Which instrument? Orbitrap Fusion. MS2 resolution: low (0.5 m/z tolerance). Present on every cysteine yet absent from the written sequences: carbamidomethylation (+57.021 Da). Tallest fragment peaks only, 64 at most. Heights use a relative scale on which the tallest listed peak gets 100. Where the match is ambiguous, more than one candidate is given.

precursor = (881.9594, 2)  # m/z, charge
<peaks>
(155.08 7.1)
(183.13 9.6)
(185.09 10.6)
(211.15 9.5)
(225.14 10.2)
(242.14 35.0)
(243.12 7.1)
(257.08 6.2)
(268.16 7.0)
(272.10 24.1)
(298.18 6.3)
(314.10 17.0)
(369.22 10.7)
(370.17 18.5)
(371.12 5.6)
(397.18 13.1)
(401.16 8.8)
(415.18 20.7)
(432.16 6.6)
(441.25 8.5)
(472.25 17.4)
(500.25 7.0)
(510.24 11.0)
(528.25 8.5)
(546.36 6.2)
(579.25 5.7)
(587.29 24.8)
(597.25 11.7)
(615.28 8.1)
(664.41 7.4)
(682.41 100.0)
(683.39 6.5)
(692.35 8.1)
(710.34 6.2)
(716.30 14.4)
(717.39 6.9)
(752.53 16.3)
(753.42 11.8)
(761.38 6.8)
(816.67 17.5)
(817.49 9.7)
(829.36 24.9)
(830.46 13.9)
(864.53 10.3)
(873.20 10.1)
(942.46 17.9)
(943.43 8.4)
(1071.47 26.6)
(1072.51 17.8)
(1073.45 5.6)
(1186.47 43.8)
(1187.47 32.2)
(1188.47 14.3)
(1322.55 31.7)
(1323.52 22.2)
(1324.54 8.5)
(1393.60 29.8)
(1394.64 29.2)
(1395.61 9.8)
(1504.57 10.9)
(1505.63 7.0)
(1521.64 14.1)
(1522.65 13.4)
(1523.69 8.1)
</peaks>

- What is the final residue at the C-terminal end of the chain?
  The residue is arginine (R).

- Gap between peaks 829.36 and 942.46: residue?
  Observed 113.10, residue mass 113.08, matched to leucine or isoleucine (L/I).

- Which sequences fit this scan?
  LQQAK(+8.01)DEILEWESR(+10.01) (confidence 99%)

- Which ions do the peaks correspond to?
  y1 185.09
b2-NH3 225.14
b2 242.14
y2 272.10
b3 370.17
b3 isotope 371.12
y3 401.16
b4 441.25
y7²⁺ 472.25
y4 587.29
a6 664.41
b6 692.35
y5 716.30
y5 isotope 717.39
y12²⁺ 761.38
y6 829.36
y6 isotope 830.46
prec-H2O²⁺ 873.20
y7 942.46
y7 isotope 943.43
y8 1071.47
y8 isotope 1072.51
y9 1186.47
y9 isotope 1187.47
y10 1322.55
y10 isotope 1323.52
y11 1393.60
y11 isotope 1394.64
y12 1521.64
y12 isotope 1522.65

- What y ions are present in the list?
  y1, y2, y3, y4, y5, y6, y7, y8, y9, y10, y11 and y12.